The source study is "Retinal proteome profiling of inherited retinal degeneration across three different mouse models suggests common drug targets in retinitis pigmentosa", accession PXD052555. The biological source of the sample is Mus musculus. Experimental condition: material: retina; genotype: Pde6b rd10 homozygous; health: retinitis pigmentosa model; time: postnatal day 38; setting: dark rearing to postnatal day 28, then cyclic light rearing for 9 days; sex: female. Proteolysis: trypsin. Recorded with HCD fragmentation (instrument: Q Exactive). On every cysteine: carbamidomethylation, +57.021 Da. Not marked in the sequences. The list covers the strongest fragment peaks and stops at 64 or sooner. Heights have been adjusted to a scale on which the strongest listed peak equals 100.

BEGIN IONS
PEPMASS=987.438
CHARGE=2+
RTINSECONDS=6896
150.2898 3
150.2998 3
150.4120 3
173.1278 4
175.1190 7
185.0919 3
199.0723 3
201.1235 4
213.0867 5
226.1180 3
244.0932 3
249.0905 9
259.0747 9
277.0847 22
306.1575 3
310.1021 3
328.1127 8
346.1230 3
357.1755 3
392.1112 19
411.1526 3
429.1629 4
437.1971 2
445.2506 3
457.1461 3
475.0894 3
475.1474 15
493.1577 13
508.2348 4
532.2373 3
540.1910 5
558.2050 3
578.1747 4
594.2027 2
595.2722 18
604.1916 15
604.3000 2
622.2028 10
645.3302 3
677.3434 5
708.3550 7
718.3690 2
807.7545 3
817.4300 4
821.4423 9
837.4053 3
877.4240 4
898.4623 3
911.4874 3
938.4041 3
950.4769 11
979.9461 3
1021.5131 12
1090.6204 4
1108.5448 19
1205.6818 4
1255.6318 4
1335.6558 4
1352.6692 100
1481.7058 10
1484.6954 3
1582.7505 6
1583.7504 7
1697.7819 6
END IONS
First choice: M[Oxidation]EDTEPFSAELLSAMMR
Estimated probability: 0.99
Mods: oxidation on M1
Chemical formula: C82H132N20O30S3
Calculated mass: 1972.8580 Da
Cleavages seen: 15 of 16
Source protein: Guanine nucleotide-binding protein G(o) subunit alpha (Gnao1, P18872)
Protein positions: 114-130
Species: Mus musculus
Measured neutral mass: 1972.861 Da
Residues the ladder does not order: M1-E2
Marked peaks: 1352.6692 [y12]; 277.0847 [b2]; 392.1112 [b3]; 1108.5448 [y10]; 595.2722 [y5]; 604.1916 [b5-H2O]; 475.1474 [b4-H2O]; 493.1577 [b4]; 1021.5131 [y9]; 950.4769 [y8]; 622.2028 [b5]; 1481.7058 [y13]; 821.4423 [y7]; 249.0905 [a2]; 259.0747 [b2-H2O]; 328.1127 [b3-CH4SO]; 708.3550 [y6]; 1583.7504 [y14 isotope]; 175.1190 [y1]; 1582.7505 [y14]; 1697.7819 [y15]; 213.0867 [b2-CH4SO]; 429.1629 [b4-CH4SO]; 508.2348 [y4]; 173.1278 [int LS-CO]; 1255.6318 [y11]; 201.1235 [int LS]; 1335.6558 [y12-NH3]; 306.1575 [y2]; 346.1230 [int EDT]; 558.2050 [b5-CH4SO]; 532.2373 [int PFSAE]; 437.1971 [y3]; 594.2027 [a5]